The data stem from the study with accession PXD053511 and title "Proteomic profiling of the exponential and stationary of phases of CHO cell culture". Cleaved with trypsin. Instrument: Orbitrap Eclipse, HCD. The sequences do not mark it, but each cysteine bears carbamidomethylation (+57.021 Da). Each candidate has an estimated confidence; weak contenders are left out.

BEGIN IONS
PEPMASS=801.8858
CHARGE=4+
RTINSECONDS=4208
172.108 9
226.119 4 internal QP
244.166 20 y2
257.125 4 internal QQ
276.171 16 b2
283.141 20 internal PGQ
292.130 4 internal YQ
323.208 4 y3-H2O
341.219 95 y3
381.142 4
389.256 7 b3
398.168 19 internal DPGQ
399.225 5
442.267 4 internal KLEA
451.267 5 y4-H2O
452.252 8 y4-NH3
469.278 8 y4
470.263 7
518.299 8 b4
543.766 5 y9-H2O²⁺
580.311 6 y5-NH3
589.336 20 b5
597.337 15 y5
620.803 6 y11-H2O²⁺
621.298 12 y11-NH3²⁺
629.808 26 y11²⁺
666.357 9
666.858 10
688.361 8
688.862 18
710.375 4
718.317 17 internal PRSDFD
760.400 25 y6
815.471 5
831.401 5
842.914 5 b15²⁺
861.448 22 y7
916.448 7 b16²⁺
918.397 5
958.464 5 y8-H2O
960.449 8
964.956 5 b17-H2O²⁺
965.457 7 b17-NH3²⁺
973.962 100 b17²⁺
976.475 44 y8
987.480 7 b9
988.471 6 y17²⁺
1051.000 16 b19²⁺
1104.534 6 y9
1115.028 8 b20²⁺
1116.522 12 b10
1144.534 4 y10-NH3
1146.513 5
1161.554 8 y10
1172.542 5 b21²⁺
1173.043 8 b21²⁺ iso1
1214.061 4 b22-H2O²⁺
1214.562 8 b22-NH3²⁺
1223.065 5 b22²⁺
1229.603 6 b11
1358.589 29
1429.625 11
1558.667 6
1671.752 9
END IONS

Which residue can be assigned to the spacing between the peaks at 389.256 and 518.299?
Peak-to-peak difference 129.043; matches glutamate (E), residue mass 129.043.

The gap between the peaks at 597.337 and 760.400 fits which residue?
Difference 163.063, in line with tyrosine (Y) (residue mass 163.063).

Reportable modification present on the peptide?
No, none.

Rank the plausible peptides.
FKLEAPDADELPRSDFDPGQDTYQQPPK
How sure: confident

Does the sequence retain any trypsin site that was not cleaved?
Yes, 2: after K2 and R13.